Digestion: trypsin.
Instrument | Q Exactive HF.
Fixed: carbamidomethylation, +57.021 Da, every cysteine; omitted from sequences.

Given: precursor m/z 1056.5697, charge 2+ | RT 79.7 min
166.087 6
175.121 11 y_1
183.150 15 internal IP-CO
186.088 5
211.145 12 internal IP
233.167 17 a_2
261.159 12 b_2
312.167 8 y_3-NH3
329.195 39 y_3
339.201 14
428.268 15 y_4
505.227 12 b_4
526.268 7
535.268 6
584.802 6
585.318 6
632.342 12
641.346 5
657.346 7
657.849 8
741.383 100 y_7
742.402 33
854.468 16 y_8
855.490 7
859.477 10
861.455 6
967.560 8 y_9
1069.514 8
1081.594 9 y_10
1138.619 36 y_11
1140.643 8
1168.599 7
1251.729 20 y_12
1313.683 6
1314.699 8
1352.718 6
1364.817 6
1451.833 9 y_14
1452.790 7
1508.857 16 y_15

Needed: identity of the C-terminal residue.
The residue is arginine (R).

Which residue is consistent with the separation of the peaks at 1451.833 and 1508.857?
Peak-to-peak difference 57.024; matches glycine (G), residue mass 57.021.

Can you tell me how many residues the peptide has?
It has 20 residues.

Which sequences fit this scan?
FIEDVGSLLGNLIPSEVPGR
Confidence in the match: 99%

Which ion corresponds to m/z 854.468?
The ion y_8 accounts for m/z 854.468: the last 8 residues (IPSEVPGR), charge 1+.

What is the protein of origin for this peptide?
Izumo sperm-egg fusion protein 3 (IZUMO3, Q5VZ72), residues 28 to 47.

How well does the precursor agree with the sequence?
Using the theoretical m/z of 1056.5704, one obtains an error of -0.7 ppm.

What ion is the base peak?
m/z 741.383 represents y_7, namely the last 7 residues (PSEVPGR), charge 1+.